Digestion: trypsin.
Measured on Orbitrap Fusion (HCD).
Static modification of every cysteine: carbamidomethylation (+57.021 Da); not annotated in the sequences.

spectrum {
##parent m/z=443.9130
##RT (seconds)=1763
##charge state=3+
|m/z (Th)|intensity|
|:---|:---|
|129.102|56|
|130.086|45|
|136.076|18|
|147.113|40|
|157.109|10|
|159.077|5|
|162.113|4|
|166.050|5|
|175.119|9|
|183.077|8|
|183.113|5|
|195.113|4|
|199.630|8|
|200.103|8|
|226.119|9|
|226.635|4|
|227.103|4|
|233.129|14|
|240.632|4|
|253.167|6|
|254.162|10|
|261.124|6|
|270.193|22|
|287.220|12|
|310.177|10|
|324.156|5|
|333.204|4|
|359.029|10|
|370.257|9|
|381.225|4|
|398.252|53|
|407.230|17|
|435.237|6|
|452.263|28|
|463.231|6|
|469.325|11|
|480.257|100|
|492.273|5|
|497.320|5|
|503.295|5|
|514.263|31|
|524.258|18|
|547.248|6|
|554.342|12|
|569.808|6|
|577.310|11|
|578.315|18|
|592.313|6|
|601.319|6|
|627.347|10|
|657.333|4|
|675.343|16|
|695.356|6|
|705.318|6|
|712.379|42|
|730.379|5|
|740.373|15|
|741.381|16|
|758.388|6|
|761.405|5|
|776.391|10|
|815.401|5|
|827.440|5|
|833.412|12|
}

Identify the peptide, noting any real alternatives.
RLQVGTGDRAEK
Confidence: 99%

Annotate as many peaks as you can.
129.102 [y1-H2O]; 130.086 [y1-NH3]; 147.113 [y1]; 199.630 [b3(2+)]; 253.167 [b2-NH3]; 270.193 [b2]; 370.257 [a3]; 381.225 [b3-NH3]; 398.252 [b3]; 469.325 [a4]; 492.273 [b9(2+)]; 497.320 [b4]; 503.295 [y4]; 554.342 [b5]; 578.315 [y11-H2O(2+)]; 592.313 [b11(2+)]; 657.333 [y6-H2O]; 675.343 [y6]; 758.388 [y7-H2O]; 776.391 [y7]; 815.401 [y8-H2O]; 827.440 [b8]; 833.412 [y8]
Another precursor seems to contribute: RPPEPYK, charge 2, m/z 443.74; its peaks: 254.162 [b2]; 310.177 [y2]; 407.230 [y3]; 480.257 [b4]; 577.310 [b5]; 730.379 [y6]; 740.373 [b6]